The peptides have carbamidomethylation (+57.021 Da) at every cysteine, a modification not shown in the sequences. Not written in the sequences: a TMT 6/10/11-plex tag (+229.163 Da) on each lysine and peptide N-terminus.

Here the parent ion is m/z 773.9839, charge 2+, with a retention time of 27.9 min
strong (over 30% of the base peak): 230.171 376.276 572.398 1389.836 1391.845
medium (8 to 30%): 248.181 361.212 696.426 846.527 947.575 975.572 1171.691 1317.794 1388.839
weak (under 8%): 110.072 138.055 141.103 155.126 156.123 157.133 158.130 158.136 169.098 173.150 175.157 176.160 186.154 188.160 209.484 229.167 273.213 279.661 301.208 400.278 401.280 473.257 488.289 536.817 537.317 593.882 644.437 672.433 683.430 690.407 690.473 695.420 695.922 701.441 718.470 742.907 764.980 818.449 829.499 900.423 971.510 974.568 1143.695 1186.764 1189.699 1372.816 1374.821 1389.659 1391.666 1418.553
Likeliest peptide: MKQEPVK
Match confidence: near certain
Calculated mass: 1545.9521 Da; Share of listed intensity explained: 52%; Cleavages seen: 6 of 6; Precursor neutral mass: 1545.953 Da; Residues the ladder does not order: none
Peak identities: 230.171 [cleaved tag], 361.212 [b1], 376.276 [y1], 488.289 [b4 2+], 536.817 [b5 2+], 537.317 [b5 2+ iso1], 572.398 [y3], 593.882 [y6 2+], 683.430 [y4-H2O], 690.473 [a2], 701.441 [y4], 718.470 [b2], 764.980 [prec-H2O 2+], 829.499 [y5], 846.527 [b3], 947.575 [a4], 975.572 [b4], 1143.695 [a6], 1171.691 [b6], 1186.764 [y6]

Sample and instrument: The biological material was derived from Oreochromis niloticus niloticus. Recorded for this sample: fraction: 5. Proteolysis was carried out with trypsin. Acquired on Q Exactive with HCD.